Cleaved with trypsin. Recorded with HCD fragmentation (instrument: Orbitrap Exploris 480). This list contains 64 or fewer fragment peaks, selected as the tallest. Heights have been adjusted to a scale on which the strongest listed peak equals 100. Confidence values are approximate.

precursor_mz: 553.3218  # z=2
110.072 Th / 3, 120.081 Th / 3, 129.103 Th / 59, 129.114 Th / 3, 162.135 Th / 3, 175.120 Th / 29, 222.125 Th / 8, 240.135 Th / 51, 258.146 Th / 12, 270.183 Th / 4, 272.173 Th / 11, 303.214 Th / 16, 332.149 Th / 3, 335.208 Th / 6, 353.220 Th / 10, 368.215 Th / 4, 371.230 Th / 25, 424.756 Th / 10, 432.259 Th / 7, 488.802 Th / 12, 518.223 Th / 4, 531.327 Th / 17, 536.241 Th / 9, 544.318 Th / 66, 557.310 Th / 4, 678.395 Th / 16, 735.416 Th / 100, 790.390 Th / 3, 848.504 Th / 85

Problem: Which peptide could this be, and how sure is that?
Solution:
1. EKIGFVEKR, fairly high, 90%

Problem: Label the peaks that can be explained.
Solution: {"175.120": "y1 +R", "303.214": "y2 +K", "432.259": "y3 +E", "531.327": "y4 +V", "678.395": "y5 +F", "735.416": "y6 +G", "368.215": "y6++", "848.504": "y7 +I", "424.756": "y7++", "488.802": "y8++ +K", "258.146": "b2 +EK", "371.230": "b3 +I", "240.135": "b2-H2O", "353.220": "b3-H2O", "557.310": "b5-H2O", "544.318": "prec-H2O++", "120.081": "imm. F", "129.114": "imm. R"}

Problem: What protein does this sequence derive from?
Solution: AAA family ATPase (GFC01_09920, A0A6N7IRA6, Desulfofundulus thermobenzoicus), residues 181 to 189; the same sequence is also encoded elsewhere (other genes: 1).

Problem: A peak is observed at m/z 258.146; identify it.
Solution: At m/z 258.146: b2, corresponding to the first 2 residues (EK), charge 1+.

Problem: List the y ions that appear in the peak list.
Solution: y1, y2, y3, y4, y5, y6, y7 and y8.